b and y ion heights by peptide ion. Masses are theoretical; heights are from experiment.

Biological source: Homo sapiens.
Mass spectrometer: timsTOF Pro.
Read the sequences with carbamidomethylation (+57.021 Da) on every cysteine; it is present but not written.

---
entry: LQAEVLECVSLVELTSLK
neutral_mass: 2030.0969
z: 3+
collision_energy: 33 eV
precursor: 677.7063
peaks:
  541.30: 65  # b5
  561.36: 69  # y5
  654.38: 92  # b6
  690.40: 77  # y6
  789.47: 50  # y7
  902.56: 81  # y8
  989.59: 73  # y9
  1088.66: 84  # y10
  1377.73: 100  # y12

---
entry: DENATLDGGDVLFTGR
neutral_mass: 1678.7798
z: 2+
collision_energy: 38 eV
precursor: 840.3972
peaks:
  333.19: 49  # y3
  359.12: 48  # b3
  430.16: 50  # b4
  480.26: 36  # y4
  531.20: 49  # b5
  593.34: 27  # y5
  644.29: 4  # b6
  692.41: 26  # y6
  759.32: 39  # b7
  807.44: 26  # y7
  816.34: 33  # b8
  864.46: 39  # y8
  873.36: 38  # b9
  921.48: 100  # y9
  988.39: 26  # b10
  1036.51: 49  # y10
  1087.45: 21  # b11
  1149.59: 11  # y11
  1200.54: 20  # b12
  1250.64: 8  # y12
  1321.67: 16  # y13
  1347.61: 18  # b13

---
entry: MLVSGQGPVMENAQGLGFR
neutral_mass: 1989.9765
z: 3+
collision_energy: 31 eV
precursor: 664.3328
peaks:
  379.21: 60  # y3
  492.29: 42  # y4
  549.31: 41  # y5
  561.77: 59  # y10^2+
  659.83: 100  # y12^2+
  673.33: 35  # b7
  677.37: 66  # y6
  748.41: 42  # y7
  770.39: 60  # b8
  824.40: 70  # y16^2+
  862.45: 37  # y8
  869.45: 18  # b9
  991.50: 42  # y9
  1122.54: 16  # y10
  1221.60: 31  # y11
  1243.58: 35  # b12

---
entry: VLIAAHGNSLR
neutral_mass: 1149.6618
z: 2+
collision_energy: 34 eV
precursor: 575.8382
peaks:
  213.16: 11  # b2
  288.20: 11  # y2
  326.24: 11  # b3
  375.24: 8  # y3
  397.28: 9  # b4
  468.32: 10  # b5
  489.28: 12  # y4
  546.30: 87  # y5
  605.38: 19  # b6
  662.40: 10  # b7
  683.36: 74  # y6
  754.40: 75  # y7
  776.44: 8  # b8
  825.43: 100  # y8
  863.47: 7  # b9
  938.52: 37  # y9
  976.56: 7  # b10
  1051.60: 5  # y10

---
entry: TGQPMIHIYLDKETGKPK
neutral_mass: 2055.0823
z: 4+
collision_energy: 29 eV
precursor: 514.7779
peaks:
  244.17: 22  # y2
  265.67: 34  # y5^2+
  287.14: 45  # b3
  330.19: 29  # y6^2+
  383.19: 18  # b7^2+
  394.24: 21  # y7^2+
  429.28: 15  # y4
  439.73: 3  # b8^2+
  451.75: 32  # y8^2+
  508.29: 38  # y9^2+
  515.23: 13  # b5
  521.26: 13  # b9^2+
  530.33: 43  # y5
  589.82: 26  # y10^2+
  646.37: 46  # y11^2+
  659.37: 100  # y6
  714.90: 57  # y12^2+
  763.89: 30  # b13^2+
  765.37: 14  # b7
  771.44: 40  # y13^2+
  787.47: 11  # y7
  836.96: 23  # y14^2+
  878.46: 12  # b8
  885.48: 43  # y15^2+
  902.49: 21  # y8
  1015.58: 39  # y9
  1178.64: 22  # y10
  1291.73: 18  # y11
  1526.77: 18  # b13

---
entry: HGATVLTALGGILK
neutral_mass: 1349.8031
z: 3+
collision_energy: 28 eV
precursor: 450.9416
peaks:
  260.20: 43  # y2
  266.12: 30  # b3
  367.17: 100  # b4
  376.21: 25  # b8^2+
  430.30: 30  # y4
  466.24: 91  # b5
  487.32: 26  # y5
  579.32: 43  # b6
  600.41: 76  # y6
  671.45: 52  # y7
  751.41: 38  # b8
  772.49: 40  # y8
  1091.62: 24  # b12

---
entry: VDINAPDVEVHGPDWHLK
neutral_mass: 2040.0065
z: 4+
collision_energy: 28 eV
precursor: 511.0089
peaks:
  442.23: 39  # b4
  583.34: 100  # y4
  698.36: 58  # y5
  716.35: 96  # y12^2+
  764.88: 69  # y13^2+
  795.41: 97  # y6
  852.44: 69  # y7
  989.50: 32  # y8
  1088.56: 72  # y9

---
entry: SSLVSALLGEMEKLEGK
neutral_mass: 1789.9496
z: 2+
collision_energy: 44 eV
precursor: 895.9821
peaks:
  387.22: 100  # b4
  545.29: 67  # b6
  574.36: 62  # y5
  658.38: 50  # b7
  703.40: 54  # y6
  828.48: 26  # b9
  834.44: 33  # y7
  1020.50: 65  # y9
  1133.59: 46  # y10
  1246.67: 8  # y11
  1317.71: 45  # y12

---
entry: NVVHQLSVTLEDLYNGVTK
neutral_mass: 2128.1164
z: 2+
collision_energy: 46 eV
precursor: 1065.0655
peaks:
  404.25: 29  # y4
  518.29: 34  # y5
  578.30: 28  # b5
  681.36: 41  # y6
  691.39: 100  # b6
  778.42: 27  # b7
  794.44: 41  # y7
  877.49: 30  # b8
  909.47: 42  # y8
  978.54: 45  # b9
  1038.51: 32  # y9
  1091.62: 23  # b10
  1151.59: 48  # y10
  1252.64: 43  # y11

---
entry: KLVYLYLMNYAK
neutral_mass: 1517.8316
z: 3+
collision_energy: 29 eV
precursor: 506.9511
peaks:
  242.19: 36  # b2
  341.25: 54  # b3
  381.21: 85  # y3
  495.26: 59  # y4
  504.32: 100  # b4
  617.40: 41  # b5
  626.30: 53  # y5
  739.38: 92  # y6
  780.47: 43  # b6
  893.55: 30  # b7
  902.44: 38  # y7